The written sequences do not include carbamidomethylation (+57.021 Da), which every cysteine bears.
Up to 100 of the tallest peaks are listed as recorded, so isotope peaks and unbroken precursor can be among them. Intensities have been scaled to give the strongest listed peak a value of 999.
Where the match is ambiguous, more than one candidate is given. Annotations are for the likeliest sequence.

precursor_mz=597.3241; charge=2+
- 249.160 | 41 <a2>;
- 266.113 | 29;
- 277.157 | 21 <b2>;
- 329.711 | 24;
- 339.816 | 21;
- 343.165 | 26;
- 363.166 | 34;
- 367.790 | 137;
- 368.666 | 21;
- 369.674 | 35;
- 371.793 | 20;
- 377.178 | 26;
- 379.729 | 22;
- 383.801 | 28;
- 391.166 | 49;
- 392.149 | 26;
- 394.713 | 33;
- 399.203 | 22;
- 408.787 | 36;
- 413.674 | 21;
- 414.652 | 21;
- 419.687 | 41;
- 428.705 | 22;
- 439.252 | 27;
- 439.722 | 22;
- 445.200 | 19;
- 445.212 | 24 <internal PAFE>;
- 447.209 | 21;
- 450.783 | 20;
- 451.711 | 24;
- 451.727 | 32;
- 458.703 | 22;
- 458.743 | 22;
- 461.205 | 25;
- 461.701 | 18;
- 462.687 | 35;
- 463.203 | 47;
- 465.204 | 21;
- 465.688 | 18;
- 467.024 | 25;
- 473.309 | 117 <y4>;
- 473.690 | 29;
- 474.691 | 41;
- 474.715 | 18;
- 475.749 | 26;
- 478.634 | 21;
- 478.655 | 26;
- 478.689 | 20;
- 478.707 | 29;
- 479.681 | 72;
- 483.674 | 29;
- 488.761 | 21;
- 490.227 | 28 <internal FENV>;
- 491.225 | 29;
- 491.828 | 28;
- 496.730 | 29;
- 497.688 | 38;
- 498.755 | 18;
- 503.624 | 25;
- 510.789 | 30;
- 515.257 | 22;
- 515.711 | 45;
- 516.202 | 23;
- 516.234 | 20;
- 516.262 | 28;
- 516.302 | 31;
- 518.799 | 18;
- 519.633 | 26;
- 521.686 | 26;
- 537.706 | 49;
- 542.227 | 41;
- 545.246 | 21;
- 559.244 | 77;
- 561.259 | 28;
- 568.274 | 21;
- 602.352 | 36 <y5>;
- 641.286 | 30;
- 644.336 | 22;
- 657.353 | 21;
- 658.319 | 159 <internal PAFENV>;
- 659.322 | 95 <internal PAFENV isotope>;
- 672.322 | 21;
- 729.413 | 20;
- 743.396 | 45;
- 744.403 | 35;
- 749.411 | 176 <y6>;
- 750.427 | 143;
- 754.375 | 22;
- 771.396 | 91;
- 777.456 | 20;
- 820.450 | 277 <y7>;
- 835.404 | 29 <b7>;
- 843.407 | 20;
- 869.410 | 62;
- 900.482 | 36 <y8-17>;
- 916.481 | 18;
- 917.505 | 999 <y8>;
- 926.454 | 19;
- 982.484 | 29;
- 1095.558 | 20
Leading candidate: YLPAFENVLK
Match confidence: 90%
Alternatives: -
Mods: none
Monoisotopic mass: 1192.6492 Da
Backbone bonds with an ion: 6 of 9
Measured neutral mass: 1192.634 Da
Stretches of unproven order: Y1-L2, V8-K10

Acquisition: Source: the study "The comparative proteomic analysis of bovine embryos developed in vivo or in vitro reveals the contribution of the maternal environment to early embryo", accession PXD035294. Sample organism: Bos taurus. The study compares the proteome of bovine embryos developed in vivo (recovered from superovulated, inseminated donors) with embryos produced in vitro, to assess the maternal contribution to early development. Pools of 4 grade-1 embryos at five stages (4-6 cell, 8-12 cell, morula, compact morula, blastocyst) were analysed by label-free quantitative nanoLC-MS/MS, with 3-4 pools per origin and stage. Recorded for this sample: material: pool of 4 embryos; time: 8-12 cell stage. Proteolytic enzyme: trypsin. Instrument = timsTOF.